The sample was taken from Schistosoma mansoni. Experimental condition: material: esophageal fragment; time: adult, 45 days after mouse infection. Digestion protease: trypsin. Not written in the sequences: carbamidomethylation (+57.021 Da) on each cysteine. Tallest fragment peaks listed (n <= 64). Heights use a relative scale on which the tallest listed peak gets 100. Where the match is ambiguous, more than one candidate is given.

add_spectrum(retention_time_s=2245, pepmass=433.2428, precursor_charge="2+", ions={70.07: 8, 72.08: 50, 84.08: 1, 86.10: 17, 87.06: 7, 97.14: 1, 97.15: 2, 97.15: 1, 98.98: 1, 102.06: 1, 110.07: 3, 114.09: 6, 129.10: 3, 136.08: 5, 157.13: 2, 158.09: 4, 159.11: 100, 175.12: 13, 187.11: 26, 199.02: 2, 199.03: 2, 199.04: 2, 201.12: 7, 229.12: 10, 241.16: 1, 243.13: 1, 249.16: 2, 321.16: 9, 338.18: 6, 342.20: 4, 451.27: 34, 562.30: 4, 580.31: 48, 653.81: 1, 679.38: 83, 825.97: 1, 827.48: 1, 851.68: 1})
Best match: SVVELYR
Conf.: secure
Elemental formula: C39H64N10O12 | Error: +0.6 ppm | Matched intensity: 90% | Backbone bonds with an ion: 5 of 6 | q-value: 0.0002 | Measured neutral mass: 864.471 Da
Annotation: y1 at 175.12; y2 at 338.18; y3 at 451.27; y4 at 580.31; y5 at 679.38; b2 at 187.11; y1-NH3 at 158.09; y2-NH3 at 321.16; y4-H2O at 562.30; a2 at 159.11; int. VE-CO at 201.12; int. VE at 229.12; int. EL at 243.13; int. VEL at 342.20; imm V at 72.08; imm L/I at 86.10; imm E at 102.06; imm Y at 136.08